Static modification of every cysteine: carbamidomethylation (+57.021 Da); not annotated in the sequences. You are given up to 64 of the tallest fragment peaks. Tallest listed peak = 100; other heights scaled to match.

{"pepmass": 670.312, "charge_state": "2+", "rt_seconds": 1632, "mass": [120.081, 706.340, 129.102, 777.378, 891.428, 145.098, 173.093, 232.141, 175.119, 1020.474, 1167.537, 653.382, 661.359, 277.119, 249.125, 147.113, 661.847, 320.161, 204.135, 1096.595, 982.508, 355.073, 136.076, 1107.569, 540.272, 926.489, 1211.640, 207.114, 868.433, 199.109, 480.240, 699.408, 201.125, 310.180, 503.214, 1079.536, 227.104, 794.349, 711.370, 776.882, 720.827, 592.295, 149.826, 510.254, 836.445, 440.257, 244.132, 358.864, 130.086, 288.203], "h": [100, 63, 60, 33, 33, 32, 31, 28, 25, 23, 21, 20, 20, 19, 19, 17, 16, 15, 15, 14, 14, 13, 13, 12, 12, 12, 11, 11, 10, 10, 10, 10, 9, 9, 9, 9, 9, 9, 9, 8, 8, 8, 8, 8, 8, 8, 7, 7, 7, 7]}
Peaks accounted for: y1 = 147.11, y2 = 204.14, y4 = 480.24, y6 = 706.34, y7 = 777.38, y8 = 891.43, y9 = 1020.47, y10 = 1167.54, b2 = 173.09, b3 = 320.16, y1-H2O = 129.10, y1-NH3 = 130.09, a2 = 145.10, internal PQ[Deamidated]-CO = 199.11, internal PQ[Deamidated] = 227.10, internal FE-CO = 249.13, internal FE = 277.12, internal PQ[Deamidated]FE = 503.21, imm. F = 120.08
Call: TAFENAPQ[Deamidated]FEGK (95%)
Modified residues: deamidation on Q8; Chemical formula: C60H86N14O21; Monoisotopic mass: 1338.6092 Da; Measured neutral mass: 1338.609 Da; Order not shown by the fragments: T1-A2, P7-Q8, F9-E10

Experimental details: Digested with trypsin. The spectra come from LTQ Orbitrap Elite, and fragmentation was by HCD.